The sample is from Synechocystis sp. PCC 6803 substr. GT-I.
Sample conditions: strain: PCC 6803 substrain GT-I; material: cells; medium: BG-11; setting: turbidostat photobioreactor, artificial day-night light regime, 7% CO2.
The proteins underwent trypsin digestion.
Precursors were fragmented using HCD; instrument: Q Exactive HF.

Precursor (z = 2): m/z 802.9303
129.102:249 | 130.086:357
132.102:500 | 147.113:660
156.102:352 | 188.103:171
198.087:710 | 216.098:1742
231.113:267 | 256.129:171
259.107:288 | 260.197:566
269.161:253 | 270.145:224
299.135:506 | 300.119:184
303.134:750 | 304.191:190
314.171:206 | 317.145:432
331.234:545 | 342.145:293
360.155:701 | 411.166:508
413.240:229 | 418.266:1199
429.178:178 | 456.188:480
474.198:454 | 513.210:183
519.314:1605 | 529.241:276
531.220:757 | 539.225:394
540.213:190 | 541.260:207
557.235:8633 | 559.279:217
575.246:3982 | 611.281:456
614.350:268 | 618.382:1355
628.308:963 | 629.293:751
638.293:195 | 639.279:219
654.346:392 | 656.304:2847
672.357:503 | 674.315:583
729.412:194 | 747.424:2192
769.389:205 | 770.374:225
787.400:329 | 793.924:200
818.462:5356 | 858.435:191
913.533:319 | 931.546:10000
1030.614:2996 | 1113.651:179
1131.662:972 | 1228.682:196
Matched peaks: 147.113: y1 +K; 260.197: y2 +L; 331.234: y3 +A; 418.266: y4 +S; 519.314: y5 +T; 618.382: y6 +V; 747.424: y7 +E; 818.462: y8 +A; 931.546: y9 +L; 1030.614: y10 +V; 1131.662: y11 +T; 259.107: b2 +(pyro)-QF; 360.155: b3 +T; 474.198: b4 +N; 575.246: b5 +T; 674.315: b6 +V; 787.400: b7 +L; 858.435: b8 +A; 129.102: y1-H2O; 130.086: y1-NH3; 729.412: y7-H2O; 913.533: y9-H2O; 1113.651: y11-H2O; 1228.682: y12-NH3; 614.350: y12-H2O^2; 342.145: b3-H2O; 456.188: b4-H2O; 557.235: b5-H2O; 656.304: b6-H2O; 769.389: b7-H2O; 770.374: b7-NH3; 231.113: a2; 793.924: prec-H2O^2; 188.103: int TN-CO; 198.087: int TN-H2O; 216.098: int TN; 299.135: int TNT-H2O; 314.171: int LAE; 317.145: int TNT; 413.240: int VLAE
Rank 1: (pyro)-QFTNTVLAEVTSALK
Estimated probability: 0.99
Precursor mass error: +0.2 ppm
Intensity explained: 85%
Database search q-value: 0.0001
Protein match: ATP synthase subunit delta (atpH, P27180)
Taxon: Synechocystis sp.
Observed mass: 1603.846 Da
Order not shown by the fragments: Q1-F2